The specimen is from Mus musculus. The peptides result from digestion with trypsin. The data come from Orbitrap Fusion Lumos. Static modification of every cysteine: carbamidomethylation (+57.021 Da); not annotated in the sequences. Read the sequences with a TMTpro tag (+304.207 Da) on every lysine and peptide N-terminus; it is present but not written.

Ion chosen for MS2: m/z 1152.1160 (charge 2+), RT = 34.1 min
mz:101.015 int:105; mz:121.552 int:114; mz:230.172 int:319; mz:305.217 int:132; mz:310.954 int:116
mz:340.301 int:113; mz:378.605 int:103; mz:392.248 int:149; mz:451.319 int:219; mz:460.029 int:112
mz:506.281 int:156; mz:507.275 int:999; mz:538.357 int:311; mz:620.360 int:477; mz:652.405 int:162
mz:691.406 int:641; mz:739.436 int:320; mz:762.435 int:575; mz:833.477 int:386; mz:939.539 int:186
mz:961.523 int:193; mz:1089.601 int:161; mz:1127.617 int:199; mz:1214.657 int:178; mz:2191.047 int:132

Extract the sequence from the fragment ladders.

The precursor sits at m/z 1152.1160 with charge 2+, so the neutral mass is 2302.217 Da.

y series read C-terminus first; origin at water plus a proton (19.018):
y1 451.319: +432.301 = K(+304.21)
y2 538.357: +87.038 = S
y3 652.405: +114.048 = N
y4 739.436: +87.031 = S
y6 939.539: +200.103 = a mass that would fit L/I + S, or T + V
y8 1127.617: +188.078 = a mass that would fit G + M, or S + T
y9 1214.657: +87.040 = S
Between the last y ion and the whole peptide (MH+): 1088.57 = a gap that this step does not resolve

Series: b; read from: N-terminus; start: a proton (1.007):
b1 392.248: +391.241 = S with the terminal +304.21
b2 507.275: +115.027 = D
b3 620.360: +113.085 = L/I
b4 691.406: +71.046 = A
b5 762.435: +71.029 = A
b6 833.477: +71.042 = A
b7 961.523: +128.046 = Q
b8 1089.601: +128.078 = Q

Combined: SDLAAAQQS{188.078}{200.103}SNSK. These steps give only the mass of each gap. Each L may be isoleucine.

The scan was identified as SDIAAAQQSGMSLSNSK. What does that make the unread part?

Gap 188.078 -> GM (188.062)
Gap 200.103 -> SL (200.116)
Peptide mass: 2302.208 Da (calculated).

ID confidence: high, 99%
Peak assignments:
- 305.217: cleaved tag
- 392.248: b1
- 451.319: y1
- 507.275: b2
- 538.357: y2
- 620.360: b3
- 652.405: y3
- 691.406: b4
- 739.436: y4
- 762.435: b5
- 833.477: b6
- 939.539: y6
- 961.523: b7
- 1089.601: b8
- 1127.617: y8
- 1214.657: y9